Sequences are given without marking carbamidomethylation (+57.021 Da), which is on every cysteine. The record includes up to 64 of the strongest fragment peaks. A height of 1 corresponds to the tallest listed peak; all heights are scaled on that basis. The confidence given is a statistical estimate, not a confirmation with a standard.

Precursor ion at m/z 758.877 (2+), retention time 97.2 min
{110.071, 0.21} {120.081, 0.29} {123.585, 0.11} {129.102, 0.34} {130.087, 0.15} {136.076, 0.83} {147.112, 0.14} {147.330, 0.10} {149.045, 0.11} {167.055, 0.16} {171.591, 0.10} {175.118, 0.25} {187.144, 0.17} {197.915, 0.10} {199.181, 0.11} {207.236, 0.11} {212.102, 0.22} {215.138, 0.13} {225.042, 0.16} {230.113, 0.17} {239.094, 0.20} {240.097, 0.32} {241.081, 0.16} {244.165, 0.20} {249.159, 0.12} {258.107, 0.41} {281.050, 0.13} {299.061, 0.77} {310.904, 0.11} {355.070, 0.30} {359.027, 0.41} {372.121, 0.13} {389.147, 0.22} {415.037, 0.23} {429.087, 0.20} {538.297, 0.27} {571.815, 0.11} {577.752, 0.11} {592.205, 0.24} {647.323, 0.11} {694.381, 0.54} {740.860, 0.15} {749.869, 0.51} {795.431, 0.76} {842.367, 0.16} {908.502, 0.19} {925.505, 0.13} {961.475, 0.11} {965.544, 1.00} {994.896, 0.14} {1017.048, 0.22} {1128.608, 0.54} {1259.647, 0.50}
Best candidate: QEMYGLTGVSIYR
Confidence: 99%
Molecular formula: C67H105N17O21S | Bond coverage: 8 of 12 | Protein match: 16S rRNA (Guanine(966)-N(2))-methyltransferase RsmD (BATR1942_05290, A0ABN3ZC24) | Taxon: Bacillus atrophaeus | Order taken from the database: Q1-E2, G8-V9, S10-Y12
Marked peaks:
* 136.076 = Imm-Y
* 175.118 = y1
* 187.144 = internal LT-28
* 215.138 = internal LT
* 230.113 = a2
* 240.097 = b2-18
* 241.081 = b2-17
* 258.107 = b2
* 372.121 = b3-17
* 389.147 = b3
* 538.297 = y4
* 592.205 = b5-17
* 694.381 = y6
* 749.869 = prec-18(2+)
* 795.431 = y7
* 908.502 = y8
* 965.544 = y9
* 1128.608 = y10
* 1259.647 = y11

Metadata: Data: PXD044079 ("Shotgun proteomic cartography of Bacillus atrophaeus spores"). Species of origin: Bacillus atrophaeus ATCC 9372. Sample conditions: strain: ATCC 9372; material: spores; extract: SDS-PAGE single band, trypsin digest. Digestion of the proteins employed trypsin. The mass spectrometer was Q Exactive HF.